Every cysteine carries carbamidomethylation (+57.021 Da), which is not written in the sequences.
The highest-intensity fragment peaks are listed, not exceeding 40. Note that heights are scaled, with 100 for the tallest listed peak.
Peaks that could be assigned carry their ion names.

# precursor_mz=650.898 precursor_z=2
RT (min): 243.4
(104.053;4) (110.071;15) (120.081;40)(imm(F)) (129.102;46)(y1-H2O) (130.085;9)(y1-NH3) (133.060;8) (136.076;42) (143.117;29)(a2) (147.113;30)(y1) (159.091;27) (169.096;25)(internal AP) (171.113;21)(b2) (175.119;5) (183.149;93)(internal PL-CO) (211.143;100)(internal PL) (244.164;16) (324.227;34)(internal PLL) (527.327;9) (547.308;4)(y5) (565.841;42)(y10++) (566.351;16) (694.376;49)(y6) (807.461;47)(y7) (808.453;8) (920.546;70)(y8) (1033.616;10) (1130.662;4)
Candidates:
1. VAPLLLFSELAK	confident
Molecular formula: C63H105N13O16 | Theoretical neutral mass: 1299.7802 Da | Intensity explained: 80% | Bonds covered: 6 of 11 | Protein match: UPF0149 protein PP_5201 (PP_5201, Q88CI0) | Taxon: Pseudomonas putida | Neutral mass: 1299.781 Da | Order taken from the database: V1-A2, P3-L4, S8-A11

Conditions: This sample is of Pseudomonas putida KT2440 origin. Sample details: strain: PaW85 (KT2440 isogenic); material: whole cells; genotype: truA deletion; medium: M9 glucose + casamino acids; time: mid-log phase. The peptides come from proteins digested with trypsin. The spectra were recorded on LTQ Orbitrap XL.